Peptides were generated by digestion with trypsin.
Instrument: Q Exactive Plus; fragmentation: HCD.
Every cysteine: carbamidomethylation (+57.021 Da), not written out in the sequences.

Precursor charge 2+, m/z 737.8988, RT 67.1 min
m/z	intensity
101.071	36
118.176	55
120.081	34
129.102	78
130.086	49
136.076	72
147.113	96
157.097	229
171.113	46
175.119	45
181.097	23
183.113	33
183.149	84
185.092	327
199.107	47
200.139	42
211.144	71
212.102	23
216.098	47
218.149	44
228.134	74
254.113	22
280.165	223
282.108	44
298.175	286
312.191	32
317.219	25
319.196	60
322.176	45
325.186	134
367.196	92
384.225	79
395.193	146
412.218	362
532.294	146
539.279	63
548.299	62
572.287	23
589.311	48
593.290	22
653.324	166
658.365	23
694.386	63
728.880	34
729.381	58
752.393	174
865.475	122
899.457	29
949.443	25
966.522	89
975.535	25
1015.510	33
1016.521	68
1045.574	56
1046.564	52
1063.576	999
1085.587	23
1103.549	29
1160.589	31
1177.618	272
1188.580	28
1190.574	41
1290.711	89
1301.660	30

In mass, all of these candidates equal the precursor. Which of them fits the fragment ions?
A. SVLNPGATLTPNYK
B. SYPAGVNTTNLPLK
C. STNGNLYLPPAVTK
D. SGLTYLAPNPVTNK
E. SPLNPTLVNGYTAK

It's E: SPLNPTLVNGYTAK. Matched fragment ions of the b and y series: 2 for A, 2 for B, 2 for C, 2 for D and 17 for E.

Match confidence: almost certain, 99%
Annotation:
ion	m/z
y1	147.113
y2	218.149
y3	319.196
y5	539.279
y6	653.324
y7	752.393
y8	865.475
y9	966.522
y10	1063.576
y10²⁺	532.294
y11	1177.618
y11²⁺	589.311
y12	1290.711
y13²⁺	694.386
b2	185.092
b3	298.175
b4	412.218
y1-H2O	129.102
y1-NH3	130.086
y2-H2O	200.139
y10-H2O	1045.574
y11-NH3	1160.589
b3-H2O	280.165
b4-NH3	395.193
b6-NH3	593.290
a2	157.097
a4	384.225
p-NH3²⁺	729.381
PT-CO internal	171.113
PT-H2O internal	181.097
PL-CO internal	183.149
PT internal	199.107
PL internal	211.144
NP internal	212.102
LN internal	228.134
PTL internal	312.191
PLN internal	325.186
Y immonium	136.076